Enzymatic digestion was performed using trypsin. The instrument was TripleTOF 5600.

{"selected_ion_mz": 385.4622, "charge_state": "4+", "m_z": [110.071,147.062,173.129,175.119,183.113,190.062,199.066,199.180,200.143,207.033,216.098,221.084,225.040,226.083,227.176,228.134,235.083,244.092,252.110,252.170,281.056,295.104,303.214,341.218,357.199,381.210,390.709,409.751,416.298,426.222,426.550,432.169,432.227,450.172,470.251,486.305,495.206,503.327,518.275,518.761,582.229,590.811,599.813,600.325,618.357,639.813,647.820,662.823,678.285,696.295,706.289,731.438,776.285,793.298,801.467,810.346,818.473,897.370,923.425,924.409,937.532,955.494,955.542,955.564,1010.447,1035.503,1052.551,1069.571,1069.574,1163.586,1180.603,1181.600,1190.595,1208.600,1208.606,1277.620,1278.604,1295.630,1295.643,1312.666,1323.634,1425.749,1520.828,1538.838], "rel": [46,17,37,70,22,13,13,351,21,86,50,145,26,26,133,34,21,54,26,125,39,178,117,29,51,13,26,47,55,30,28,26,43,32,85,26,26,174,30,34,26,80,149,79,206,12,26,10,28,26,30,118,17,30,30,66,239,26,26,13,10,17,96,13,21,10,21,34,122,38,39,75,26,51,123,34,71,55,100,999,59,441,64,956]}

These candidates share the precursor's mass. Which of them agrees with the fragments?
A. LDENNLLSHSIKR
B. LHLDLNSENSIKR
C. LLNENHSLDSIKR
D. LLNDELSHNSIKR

Answer: C
The b and y ion matches total 7 for A, 7 for B, 17 for C and 11 for D.

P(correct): 0.99
Fragment matches: 110.071 (immonium H); 175.119 (y1); 199.180 (a2); 200.143 (y3-NH3++); 216.098 (int. NE-CO); 226.083 (int. NE-H2O); 227.176 (b2); 228.134 (int. LN); 244.092 (int. NE); 252.110 (int. NH); 252.170 (y4++); 303.214 (y2); 341.218 (b3); 357.199 (y9+++); 381.210 (parent-NH3++++); 416.298 (y3); 486.305 (y4-NH3); 503.327 (y4); 518.761 (b9++); 590.811 (y10-H2O++); 599.813 (y10++); 618.357 (y5); 647.820 (y11-H2O++); 731.438 (y6); 818.473 (y7); 937.532 (y8-H2O); 955.542 (y8); 1052.551 (y9-NH3); 1069.574 (y9); 1180.603 (y10-H2O); 1181.600 (y10-NH3); 1295.630 (y11-NH3); 1312.666 (y11); 1425.749 (y12); 1538.838 (parent)